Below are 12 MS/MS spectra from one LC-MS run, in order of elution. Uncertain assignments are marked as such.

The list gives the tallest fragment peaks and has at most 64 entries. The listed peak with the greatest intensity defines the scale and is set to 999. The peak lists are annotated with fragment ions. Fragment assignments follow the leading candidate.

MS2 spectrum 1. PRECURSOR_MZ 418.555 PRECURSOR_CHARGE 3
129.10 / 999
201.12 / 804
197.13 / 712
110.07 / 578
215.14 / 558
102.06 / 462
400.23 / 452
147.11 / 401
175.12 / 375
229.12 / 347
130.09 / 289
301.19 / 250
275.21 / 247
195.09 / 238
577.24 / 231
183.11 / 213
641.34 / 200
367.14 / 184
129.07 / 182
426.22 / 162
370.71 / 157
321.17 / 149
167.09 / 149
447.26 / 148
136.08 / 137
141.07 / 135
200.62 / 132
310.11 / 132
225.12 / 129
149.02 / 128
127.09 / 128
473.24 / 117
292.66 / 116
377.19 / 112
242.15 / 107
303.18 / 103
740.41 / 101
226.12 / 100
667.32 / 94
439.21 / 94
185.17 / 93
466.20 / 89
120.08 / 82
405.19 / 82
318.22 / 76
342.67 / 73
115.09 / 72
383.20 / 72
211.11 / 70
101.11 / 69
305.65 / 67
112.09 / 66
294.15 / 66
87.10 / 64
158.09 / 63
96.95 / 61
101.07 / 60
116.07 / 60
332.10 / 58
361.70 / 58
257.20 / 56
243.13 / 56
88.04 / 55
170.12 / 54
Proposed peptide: none found

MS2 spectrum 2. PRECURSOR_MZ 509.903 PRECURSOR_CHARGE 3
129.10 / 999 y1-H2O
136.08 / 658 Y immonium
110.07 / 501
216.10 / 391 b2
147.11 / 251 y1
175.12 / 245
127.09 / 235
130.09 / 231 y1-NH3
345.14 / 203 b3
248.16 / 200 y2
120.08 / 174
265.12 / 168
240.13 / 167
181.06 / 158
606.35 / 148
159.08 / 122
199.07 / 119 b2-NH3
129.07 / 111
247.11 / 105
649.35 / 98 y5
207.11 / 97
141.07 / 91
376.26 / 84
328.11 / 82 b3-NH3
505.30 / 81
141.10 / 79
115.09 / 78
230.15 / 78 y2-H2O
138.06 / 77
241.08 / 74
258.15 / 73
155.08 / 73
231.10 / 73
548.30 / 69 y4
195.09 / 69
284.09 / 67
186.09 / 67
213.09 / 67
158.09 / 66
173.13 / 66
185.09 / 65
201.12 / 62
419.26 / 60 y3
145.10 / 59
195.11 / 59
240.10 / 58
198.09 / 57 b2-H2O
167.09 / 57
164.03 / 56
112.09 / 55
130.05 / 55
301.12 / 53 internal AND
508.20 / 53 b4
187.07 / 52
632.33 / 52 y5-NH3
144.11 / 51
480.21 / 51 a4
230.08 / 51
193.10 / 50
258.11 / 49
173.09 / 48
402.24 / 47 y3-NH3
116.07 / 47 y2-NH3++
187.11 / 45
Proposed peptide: SQEYANDATEK[+43.0058]TK (0.90)
Mods: carbamylation on K11; Monoisotopic mass: 1526.6849 Da; Order not fixed by the main ion series: S1-Q2, A5-A8

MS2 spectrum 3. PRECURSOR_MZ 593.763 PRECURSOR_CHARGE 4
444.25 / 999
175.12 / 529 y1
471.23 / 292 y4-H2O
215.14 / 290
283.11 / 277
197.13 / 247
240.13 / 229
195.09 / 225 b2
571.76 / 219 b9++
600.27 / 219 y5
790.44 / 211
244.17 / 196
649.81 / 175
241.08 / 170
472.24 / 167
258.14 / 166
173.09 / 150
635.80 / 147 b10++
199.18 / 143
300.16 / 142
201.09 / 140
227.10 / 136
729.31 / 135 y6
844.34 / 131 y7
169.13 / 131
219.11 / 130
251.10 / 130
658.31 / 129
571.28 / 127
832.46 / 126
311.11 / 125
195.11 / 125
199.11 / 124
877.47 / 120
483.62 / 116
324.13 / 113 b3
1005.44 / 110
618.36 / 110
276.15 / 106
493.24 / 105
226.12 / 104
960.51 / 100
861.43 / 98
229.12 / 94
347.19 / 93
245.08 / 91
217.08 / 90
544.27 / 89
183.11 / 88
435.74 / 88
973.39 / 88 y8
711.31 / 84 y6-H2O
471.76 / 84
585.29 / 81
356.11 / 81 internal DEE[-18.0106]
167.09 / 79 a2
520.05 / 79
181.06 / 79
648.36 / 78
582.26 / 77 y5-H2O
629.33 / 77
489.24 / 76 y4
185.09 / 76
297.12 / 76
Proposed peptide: HGEWRPSYEKEEDEE[-18.0106]EGQR (0.65) / HGEWRPSYEKEEDEEE[-18.0106]GQR (0.20) / anything else (0.15)
The peaks do not settle the modification site.

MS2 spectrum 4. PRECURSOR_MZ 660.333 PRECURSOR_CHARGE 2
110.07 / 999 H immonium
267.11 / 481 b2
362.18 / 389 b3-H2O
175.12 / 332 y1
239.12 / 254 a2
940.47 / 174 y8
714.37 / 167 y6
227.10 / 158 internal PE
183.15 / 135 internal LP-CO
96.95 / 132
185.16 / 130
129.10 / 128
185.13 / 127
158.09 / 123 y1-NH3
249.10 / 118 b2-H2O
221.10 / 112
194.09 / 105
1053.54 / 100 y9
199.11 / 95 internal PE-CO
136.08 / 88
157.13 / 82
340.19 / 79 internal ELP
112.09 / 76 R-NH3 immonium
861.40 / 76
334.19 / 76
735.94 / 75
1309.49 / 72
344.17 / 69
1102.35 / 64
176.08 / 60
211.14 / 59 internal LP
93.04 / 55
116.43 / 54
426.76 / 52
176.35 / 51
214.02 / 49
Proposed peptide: HELPEPIEAER (0.85) / anything else (0.15)
Mods: none; Monoisotopic mass: 1318.6517 Da; Order not fixed by the main ion series: H1-E2, P4-E5, P6-E10

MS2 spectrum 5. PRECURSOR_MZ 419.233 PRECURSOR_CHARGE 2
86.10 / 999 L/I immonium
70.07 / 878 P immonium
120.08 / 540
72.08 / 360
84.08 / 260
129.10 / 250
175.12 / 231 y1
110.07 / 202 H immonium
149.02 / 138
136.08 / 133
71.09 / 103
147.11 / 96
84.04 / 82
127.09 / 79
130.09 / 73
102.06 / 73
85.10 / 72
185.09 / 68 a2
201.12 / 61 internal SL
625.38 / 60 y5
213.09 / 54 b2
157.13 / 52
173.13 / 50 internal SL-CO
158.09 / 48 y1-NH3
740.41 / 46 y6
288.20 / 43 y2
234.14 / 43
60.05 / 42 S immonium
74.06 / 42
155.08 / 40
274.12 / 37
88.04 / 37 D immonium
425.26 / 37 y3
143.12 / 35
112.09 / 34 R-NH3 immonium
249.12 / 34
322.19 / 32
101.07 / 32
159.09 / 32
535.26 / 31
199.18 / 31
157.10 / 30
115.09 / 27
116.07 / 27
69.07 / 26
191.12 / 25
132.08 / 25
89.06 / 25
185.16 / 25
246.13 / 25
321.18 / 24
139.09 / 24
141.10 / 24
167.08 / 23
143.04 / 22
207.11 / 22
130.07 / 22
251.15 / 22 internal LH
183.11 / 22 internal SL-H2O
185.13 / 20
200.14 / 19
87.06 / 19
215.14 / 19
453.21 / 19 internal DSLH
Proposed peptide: PDSLHLR (0.50) / anything else (0.50)

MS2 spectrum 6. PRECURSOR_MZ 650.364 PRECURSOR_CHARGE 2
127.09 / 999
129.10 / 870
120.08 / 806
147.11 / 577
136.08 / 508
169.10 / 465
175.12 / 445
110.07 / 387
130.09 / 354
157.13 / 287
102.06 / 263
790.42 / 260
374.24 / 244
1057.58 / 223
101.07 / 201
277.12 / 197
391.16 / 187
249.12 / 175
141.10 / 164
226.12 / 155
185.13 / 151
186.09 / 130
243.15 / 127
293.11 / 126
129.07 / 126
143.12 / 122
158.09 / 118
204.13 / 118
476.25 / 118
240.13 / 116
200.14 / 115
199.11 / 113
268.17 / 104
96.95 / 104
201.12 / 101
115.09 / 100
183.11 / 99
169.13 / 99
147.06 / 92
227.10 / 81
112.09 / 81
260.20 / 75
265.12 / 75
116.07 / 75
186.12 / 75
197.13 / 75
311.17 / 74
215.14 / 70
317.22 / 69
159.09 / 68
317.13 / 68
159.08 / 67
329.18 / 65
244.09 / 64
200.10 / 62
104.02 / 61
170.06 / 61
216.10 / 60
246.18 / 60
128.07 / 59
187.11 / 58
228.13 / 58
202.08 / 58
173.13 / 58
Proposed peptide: not identified

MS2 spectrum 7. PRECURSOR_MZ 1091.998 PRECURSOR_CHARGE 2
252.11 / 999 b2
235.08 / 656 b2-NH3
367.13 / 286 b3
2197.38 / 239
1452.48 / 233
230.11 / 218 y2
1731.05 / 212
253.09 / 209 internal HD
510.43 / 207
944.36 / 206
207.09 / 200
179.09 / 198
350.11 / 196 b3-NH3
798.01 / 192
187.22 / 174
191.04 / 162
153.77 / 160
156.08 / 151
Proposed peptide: NHDQFTPVFNTSAQTQHPN (0.60) / anything else (0.40)

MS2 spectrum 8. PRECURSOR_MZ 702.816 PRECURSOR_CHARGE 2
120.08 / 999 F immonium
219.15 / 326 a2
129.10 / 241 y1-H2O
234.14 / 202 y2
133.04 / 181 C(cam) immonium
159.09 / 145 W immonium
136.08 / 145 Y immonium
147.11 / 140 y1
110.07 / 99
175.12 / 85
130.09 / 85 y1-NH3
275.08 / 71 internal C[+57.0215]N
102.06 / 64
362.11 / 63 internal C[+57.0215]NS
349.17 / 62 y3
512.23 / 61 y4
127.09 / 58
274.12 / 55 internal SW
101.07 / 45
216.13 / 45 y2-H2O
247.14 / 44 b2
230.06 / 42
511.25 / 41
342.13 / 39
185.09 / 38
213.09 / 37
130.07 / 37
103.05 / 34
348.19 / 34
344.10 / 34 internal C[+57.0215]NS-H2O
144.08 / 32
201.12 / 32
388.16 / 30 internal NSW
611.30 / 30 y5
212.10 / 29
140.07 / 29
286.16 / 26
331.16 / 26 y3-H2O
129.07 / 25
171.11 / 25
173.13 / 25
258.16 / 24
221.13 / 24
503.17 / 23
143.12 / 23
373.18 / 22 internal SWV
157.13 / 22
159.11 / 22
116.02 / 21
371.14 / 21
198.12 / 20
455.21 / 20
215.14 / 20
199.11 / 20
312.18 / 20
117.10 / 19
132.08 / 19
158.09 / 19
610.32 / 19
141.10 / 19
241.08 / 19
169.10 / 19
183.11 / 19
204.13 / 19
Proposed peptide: FVC[+57.0215]NSWVYN[+0.9840]SK (0.85) / FVC[+57.0215]N[+0.9840]SWVYNSK (0.10)
The peaks do not settle the modification site.
Mods: carbamidomethylation on C3 and deamidation on N9; Monoisotopic mass: 1403.6180 Da; Order not fixed by the main ion series: F1-V2, C3-W6

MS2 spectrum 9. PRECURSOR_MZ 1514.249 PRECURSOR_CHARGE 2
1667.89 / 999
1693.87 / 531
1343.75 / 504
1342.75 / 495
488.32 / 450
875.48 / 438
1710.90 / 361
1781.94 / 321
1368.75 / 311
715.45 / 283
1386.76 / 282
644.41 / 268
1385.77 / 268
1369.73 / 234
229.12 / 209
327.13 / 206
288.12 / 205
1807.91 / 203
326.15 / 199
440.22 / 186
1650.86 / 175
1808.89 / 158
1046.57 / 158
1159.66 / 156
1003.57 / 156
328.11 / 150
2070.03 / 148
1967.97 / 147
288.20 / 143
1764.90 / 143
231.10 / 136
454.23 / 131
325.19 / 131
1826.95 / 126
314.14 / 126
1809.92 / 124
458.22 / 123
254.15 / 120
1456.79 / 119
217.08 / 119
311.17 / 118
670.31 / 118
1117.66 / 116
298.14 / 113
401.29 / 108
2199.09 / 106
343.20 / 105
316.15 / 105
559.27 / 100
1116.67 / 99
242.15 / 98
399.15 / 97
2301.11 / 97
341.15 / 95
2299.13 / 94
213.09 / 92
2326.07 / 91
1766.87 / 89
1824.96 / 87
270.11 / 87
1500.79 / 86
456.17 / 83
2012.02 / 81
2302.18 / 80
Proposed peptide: unknown

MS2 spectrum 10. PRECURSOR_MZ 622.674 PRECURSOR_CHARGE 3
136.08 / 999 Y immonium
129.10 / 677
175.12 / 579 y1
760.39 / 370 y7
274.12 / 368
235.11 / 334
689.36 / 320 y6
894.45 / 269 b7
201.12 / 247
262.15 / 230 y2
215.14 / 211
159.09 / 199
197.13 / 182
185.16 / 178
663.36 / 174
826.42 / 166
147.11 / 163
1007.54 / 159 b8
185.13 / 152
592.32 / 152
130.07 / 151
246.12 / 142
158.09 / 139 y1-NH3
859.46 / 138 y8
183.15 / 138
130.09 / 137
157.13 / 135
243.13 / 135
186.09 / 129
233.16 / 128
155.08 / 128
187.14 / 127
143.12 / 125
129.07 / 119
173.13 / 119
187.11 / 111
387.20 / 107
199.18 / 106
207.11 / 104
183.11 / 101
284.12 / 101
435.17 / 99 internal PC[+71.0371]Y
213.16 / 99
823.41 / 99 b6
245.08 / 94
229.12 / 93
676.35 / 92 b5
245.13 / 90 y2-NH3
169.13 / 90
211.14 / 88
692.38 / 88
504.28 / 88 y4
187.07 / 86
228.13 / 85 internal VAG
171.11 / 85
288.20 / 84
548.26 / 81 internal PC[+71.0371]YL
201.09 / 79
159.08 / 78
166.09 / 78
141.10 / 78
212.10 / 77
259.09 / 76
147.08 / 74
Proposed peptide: KPC[+71.0371]YLFALVAGQLESR (0.35) / anything else (0.65)

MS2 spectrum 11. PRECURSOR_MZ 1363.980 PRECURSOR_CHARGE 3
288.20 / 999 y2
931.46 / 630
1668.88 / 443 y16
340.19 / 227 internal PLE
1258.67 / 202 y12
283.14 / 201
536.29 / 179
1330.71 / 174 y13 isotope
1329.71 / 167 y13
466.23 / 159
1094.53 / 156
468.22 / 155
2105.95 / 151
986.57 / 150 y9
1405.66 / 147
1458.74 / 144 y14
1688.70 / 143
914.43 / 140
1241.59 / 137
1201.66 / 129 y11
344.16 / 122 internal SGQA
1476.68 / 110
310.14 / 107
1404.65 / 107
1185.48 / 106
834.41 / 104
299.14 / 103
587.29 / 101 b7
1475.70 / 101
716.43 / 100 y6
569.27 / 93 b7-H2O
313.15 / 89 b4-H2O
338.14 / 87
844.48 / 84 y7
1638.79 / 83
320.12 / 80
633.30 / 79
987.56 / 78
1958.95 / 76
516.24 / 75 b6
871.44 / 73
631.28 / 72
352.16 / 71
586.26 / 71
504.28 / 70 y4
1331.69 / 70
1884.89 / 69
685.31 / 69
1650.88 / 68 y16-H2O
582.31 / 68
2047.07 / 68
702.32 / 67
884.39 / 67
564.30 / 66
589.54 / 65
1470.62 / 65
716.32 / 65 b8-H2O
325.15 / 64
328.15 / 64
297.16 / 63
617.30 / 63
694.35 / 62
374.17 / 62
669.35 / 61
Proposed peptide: AATSGQAFPQC[+57.0215]VFDHWDTLSSDPLEAGSQAAQLVTDIR (0.90)
Mods: carbamidomethylation on C11; Monoisotopic mass: 4088.9174 Da; Order not fixed by the main ion series: A1-Q6, F8-D22, P23-L24, S28-Q29, L33-V34, T35-D36, I37-R38

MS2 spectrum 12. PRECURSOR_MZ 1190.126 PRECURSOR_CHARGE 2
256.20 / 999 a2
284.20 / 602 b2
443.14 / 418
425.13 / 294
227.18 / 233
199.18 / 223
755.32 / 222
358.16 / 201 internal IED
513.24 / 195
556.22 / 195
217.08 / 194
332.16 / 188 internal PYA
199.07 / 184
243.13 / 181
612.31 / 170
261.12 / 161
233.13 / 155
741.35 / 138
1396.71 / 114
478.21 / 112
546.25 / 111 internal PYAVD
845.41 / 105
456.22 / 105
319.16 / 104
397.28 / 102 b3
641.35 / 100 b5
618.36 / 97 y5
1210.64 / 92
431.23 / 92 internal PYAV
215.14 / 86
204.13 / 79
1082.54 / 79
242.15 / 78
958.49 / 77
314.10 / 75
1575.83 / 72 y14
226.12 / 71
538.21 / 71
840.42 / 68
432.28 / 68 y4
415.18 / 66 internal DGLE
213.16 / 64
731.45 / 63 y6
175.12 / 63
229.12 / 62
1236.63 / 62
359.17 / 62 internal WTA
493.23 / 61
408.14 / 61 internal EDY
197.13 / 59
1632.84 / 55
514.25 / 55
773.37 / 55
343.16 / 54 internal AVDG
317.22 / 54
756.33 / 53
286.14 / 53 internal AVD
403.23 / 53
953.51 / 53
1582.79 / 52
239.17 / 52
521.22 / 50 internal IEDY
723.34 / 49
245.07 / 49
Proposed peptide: [+57.0215]-LLIEDYPYAVDGLEIWTAIK (0.35) / anything else (0.65)

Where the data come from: enzyme=trypsin. Which fragmentation method? HCD.